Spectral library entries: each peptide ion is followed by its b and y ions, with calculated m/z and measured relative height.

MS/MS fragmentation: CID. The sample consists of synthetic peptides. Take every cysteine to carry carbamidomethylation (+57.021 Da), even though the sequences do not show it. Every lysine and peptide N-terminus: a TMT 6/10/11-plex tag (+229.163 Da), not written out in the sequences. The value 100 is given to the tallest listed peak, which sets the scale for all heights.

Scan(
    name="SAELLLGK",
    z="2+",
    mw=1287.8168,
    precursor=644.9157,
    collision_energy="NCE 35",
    MZ=[317.202,376.276,386.778,388.239,433.297,517.282,546.381,630.366,659.465,743.450,772.549,856.534,901.592,913.556,972.629],
    h=[16.0,23.0,1.0,15.0,100.0,80.0,85.0,75.0,52.0,94.0,55.0,66.0,22.0,18.0,24.0],
    annotation=["b1","y1","y5^2+","b2","y2","b3","y3","b4","y4","b5","y5","b6","y6","b7","y7"]
)

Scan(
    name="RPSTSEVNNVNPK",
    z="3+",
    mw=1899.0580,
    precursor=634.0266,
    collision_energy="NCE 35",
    MZ=[237.168,242.166,285.682,294.189,376.276,379.722,386.271,444.243,473.328,493.777,550.799,570.356,571.822,587.371,607.820,657.354,686.440,714.376,758.436,800.483,887.478,914.526,986.547,1013.594,1100.590,1214.633,1313.701,1427.744],
    h=[4.0,1.0,1.0,2.0,20.0,1.0,4.0,11.0,75.0,6.0,18.0,5.0,1.0,53.0,100.0,48.0,10.0,66.0,3.0,4.0,3.0,3.0,4.0,1.0,3.0,4.0,3.0,1.0],
    annotation=["y2^2+","b2^2+","b3^2+","y3^2+","y1","b5^2+","b1","b6^2+","y2","b7^2+","b8^2+","b3","y8^2+","y3","b9^2+","b10^2+","y4","b11^2+","b5","y5","b6","y6","b7","y7","b8","b9","b10","b11"]
)

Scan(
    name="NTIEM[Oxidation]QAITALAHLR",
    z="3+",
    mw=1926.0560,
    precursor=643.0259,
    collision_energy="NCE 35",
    MZ=[248.653,288.203,305.195,340.714,344.213,391.238,425.262,445.261,447.780,483.298,496.299,547.327,558.345,609.383,620.845,680.420,685.366,687.387,781.468,792.432,820.437,834.423,876.979,894.552,962.481,965.589,1033.519,1093.648,1146.603],
    h=[2.8,11.1,2.8,2.8,5.6,13.9,27.8,5.6,11.1,8.3,44.5,8.3,44.5,47.3,27.8,41.7,2.8,33.4,100.0,5.6,16.7,11.1,11.1,47.3,11.1,11.1,25.0,2.8,5.6],
    annotation=["y4^2+","y2","y5^2+","y6^2+","b1","y7^2+","y3","b2","y8^2+","y9^2+","y4","y10^2+","b3","y5","y11^2+","y6","y12^2+","b4","y7","y14^2+","b13^2+","b5","b14^2+","y8","b6","y9","b7","y10","b8"]
)

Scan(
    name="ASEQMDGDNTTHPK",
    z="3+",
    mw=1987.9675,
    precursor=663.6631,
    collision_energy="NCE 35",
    MZ=[301.207,305.697,356.221,376.276,388.239,406.745,463.766,473.328,517.282,521.280,549.791,607.304,610.387,645.341,672.824,711.435,736.854,758.830,776.381,801.375,807.357,812.483,844.891,891.408,948.429,1063.456,1098.574,1177.499,1213.601,1278.547,1344.641,1379.595],
    h=[12.0,7.0,1.0,13.0,3.0,2.0,15.0,100.0,6.0,5.0,31.0,9.0,19.0,32.0,7.0,5.0,7.0,12.0,15.0,5.0,1.0,1.0,2.0,20.0,3.0,10.0,2.0,3.0,1.0,1.0,2.0,7.0],
    annotation=["b1","y3^2+","y4^2+","y1","b2","y5^2+","y6^2+","y2","b3","y7^2+","y8^2+","y9^2+","y3","b4","y10^2+","y4","y11^2+","b12^2+","b5","y12^2+","b13^2+","y5","y13^2+","b6","b7","b8","y8","b9","y9","b10","y10","b11"]
)

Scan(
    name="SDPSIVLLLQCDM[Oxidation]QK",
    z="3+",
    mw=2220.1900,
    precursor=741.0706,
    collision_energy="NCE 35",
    MZ=[326.189,376.276,432.229,463.717,504.334,527.747,529.282,584.289,616.314,640.831,651.370,697.373,729.398,766.397,803.449,828.466,895.491,926.427,941.551,953.005,1054.635,1167.719,1280.654,1295.777],
    h=[2.0,20.0,4.0,10.0,15.0,100.0,3.0,46.0,3.0,10.0,8.0,25.0,19.0,26.0,4.0,19.0,2.0,35.0,32.0,1.0,45.0,22.0,1.0,7.0],
    annotation=["y3^2+","y1","b2","y5^2+","y2","y6^2+","b3","y7^2+","b4","y8^2+","y3","y9^2+","b5","y4","y11^2+","b6","y13^2+","y5","b7","y14^2+","b8","b9","y8","b10"]
)

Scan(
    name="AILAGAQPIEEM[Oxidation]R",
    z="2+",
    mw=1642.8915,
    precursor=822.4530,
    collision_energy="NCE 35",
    MZ=[301.207,414.291,527.375,598.413,726.471,790.376,854.530,1046.494,1117.531,1193.709,1230.615,1322.752],
    h=[1.0,2.0,3.0,3.0,3.0,100.0,4.0,2.0,2.0,1.0,2.0,1.0],
    annotation=["b1","b2","b3","b4","b6","y6","b7","y9","y10","b10","y11","b11"]
)

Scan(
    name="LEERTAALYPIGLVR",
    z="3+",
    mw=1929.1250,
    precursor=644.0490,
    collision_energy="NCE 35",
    MZ=[327.719,343.254,379.224,429.748,444.293,465.792,472.297,501.311,557.377,601.339,638.859,654.430,665.404,687.385,729.925,743.927,757.441,772.438,794.446,817.493,828.980,878.514,930.577,1001.614,1072.651,1113.646,1173.699,1276.710],
    h=[8.7,8.7,17.4,8.7,21.7,8.7,78.3,17.4,39.1,26.1,39.1,52.2,52.2,21.7,100.0,26.1,8.7,78.3,17.4,21.7,82.6,47.8,13.0,8.7,13.0,4.3,13.0,8.7],
    annotation=["y6^2+","b1","b4^2+","b5^2+","y4","y8^2+","b2","y9^2+","y5","b3","b9^2+","y6","y12^2+","b10^2+","y13^2+","b11^2+","b4","b12^2+","y14^2+","y7","b13^2+","b14^2+","y8","y9","y10","b8","y11","b9"]
)

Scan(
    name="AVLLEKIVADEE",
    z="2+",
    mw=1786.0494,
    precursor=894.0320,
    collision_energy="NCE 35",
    MZ=[301.207,400.276,513.360,556.876,562.235,613.418,626.444,662.952,698.471,743.932,755.984,820.505,1032.578,1112.744,1161.620,1225.828,1274.704,1324.897,1387.788,1486.857],
    h=[5.0,8.0,8.0,20.0,1.0,31.0,6.0,45.0,27.0,1.0,100.0,29.0,7.0,4.0,4.0,3.0,4.0,2.0,4.0,2.0],
    annotation=["b1","b2","b3","b6^2+","y5","b7^2+","b4","b8^2+","b9^2+","y11^2+","b10^2+","b11^2+","y7","b6","y8","b7","y9","b8","y10","y11"]
)

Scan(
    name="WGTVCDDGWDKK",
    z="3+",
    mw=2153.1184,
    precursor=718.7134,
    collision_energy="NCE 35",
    MZ=[367.270,376.276,416.250,424.784,473.271,517.824,546.334,574.319,603.848,661.361,673.387,733.534,790.911,833.418,848.561,869.945,889.932,948.445,1063.472,1091.661,1120.493,1206.688,1421.599],
    h=[57.0,6.0,6.0,3.0,2.0,3.0,100.0,3.0,35.0,2.0,5.0,5.0,3.0,3.0,3.0,11.0,4.0,23.0,41.0,3.0,2.0,1.0,14.0],
    annotation=["y2^2+","y1","b1","y3^2+","b2","y4^2+","y5^2+","b3","y6^2+","y7^2+","b4","y2","y9^2+","b5","y3","y11^2+","b11^2+","b6","b7","y5","b8","y6","b10"]
)

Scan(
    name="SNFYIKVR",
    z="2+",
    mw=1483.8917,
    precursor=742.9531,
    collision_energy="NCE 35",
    MZ=[274.187,317.202,372.768,431.245,454.300,527.834,578.314,584.856,606.363,631.445,655.897,854.461,907.593,1054.661,1168.704,1211.719,1310.787],
    h=[8.0,28.0,1.0,36.0,6.0,10.0,65.0,14.0,87.0,41.0,100.0,41.0,69.0,41.0,48.0,42.0,80.0],
    annotation=["y2","b1","y4^2+","b2","y5^2+","y6^2+","b3","y7^2+","b6^2+","y3","b7^2+","b5","y5","y6","y7","b6","b7"]
)

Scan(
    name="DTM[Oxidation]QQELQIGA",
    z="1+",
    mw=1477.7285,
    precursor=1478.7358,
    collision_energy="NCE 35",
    MZ=[446.245,593.280,721.339,849.397,886.463,978.440,1091.524,1219.583,1332.667,1389.688],
    h=[1.0,2.0,5.1,10.1,5.1,28.3,37.4,97.0,100.0,21.2],
    annotation=["b2","b3","b4","b5","y8","b6","b7","b8","b9","b10"]
)

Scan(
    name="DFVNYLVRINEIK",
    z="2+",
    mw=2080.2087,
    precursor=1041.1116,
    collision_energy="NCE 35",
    MZ=[345.197,376.276,489.360,492.266,591.334,618.402,688.927,705.377,732.445,745.948,795.482,796.935,845.529,853.477,869.017,981.524,1001.630,1080.593,1100.699,1213.783,1236.694,1349.778,1376.846,1463.821,1490.889,1589.958,1592.863,1705.948,1737.026],
    h=[6.0,13.0,12.0,6.0,5.0,4.0,3.0,9.0,10.0,2.0,3.0,10.0,9.0,4.0,100.0,13.0,10.0,7.0,5.0,7.0,5.0,3.0,5.0,3.0,7.0,3.0,13.0,7.0,5.0],
    annotation=["b1","y1","y2","b2","b3","y3","y9^2+","b4","y4","y10^2+","y11^2+","b11^2+","y5","b12^2+","y12^2+","b6","y6","b7","y7","y8","b8","b9","y9","b10","y10","y11","b11","b12","y12"]
)